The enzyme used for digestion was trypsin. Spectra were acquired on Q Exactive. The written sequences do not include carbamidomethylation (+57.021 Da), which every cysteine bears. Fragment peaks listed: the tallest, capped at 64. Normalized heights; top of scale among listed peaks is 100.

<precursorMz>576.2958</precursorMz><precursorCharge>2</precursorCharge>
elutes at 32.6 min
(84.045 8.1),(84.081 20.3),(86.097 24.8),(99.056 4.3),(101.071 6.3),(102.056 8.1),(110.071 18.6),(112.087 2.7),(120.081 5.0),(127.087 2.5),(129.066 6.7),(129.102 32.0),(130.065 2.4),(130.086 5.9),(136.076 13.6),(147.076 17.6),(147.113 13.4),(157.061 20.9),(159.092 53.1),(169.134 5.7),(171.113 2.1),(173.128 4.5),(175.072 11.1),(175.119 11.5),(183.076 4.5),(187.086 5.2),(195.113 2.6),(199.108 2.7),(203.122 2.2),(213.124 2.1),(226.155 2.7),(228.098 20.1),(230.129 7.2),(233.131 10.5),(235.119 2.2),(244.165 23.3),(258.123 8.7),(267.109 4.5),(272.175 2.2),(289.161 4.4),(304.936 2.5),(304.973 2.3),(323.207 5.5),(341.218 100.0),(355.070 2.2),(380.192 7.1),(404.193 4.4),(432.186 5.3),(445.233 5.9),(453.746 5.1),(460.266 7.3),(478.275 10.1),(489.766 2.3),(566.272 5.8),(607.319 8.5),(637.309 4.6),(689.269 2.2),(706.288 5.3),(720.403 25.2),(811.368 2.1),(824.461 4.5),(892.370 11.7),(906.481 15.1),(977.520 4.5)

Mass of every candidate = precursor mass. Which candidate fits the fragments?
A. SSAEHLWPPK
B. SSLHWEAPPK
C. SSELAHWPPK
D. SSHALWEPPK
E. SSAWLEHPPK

The answer is SSAWLEHPPK, option E.

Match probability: 99%
Fragment matches:
| m/z | ion |
|---|---|
| 341.22 | y3 |
| 159.09 | immonium W |
| 129.10 | y1-H2O |
| 720.40 | y6 |
| 86.10 | immonium L/I |
| 244.17 | y2 |
| 157.06 | b2-H2O |
| 84.08 | immonium K-NH3 |
| 228.10 | b3-H2O |
| 110.07 | immonium H |
| 147.08 | a2 |
| 906.48 | y7 |
| 147.11 | y1 |
| 175.07 | b2 |
| 478.28 | y4 |
| 258.12 | internal-AW |
| 607.32 | y5 |
| 102.06 | immonium E |
| 84.05 | immonium E-H2O |
| 460.27 | y4-H2O |
| 230.13 | internal-AW-CO |
| 380.19 | internal-LEH |
| 445.23 | y7-NH3++ |
| 130.09 | y1-NH3 |
| 566.27 | internal-WLEH |
| 323.21 | y3-H2O |
| 432.19 | b4 |
| 453.75 | y7++ |
| 267.11 | internal-EH |
| 977.52 | y8 |
| 404.19 | a4 |
| 226.16 | y2-H2O |
| 195.11 | internal-PP |
| 235.12 | internal-HP |
| 811.37 | b7 |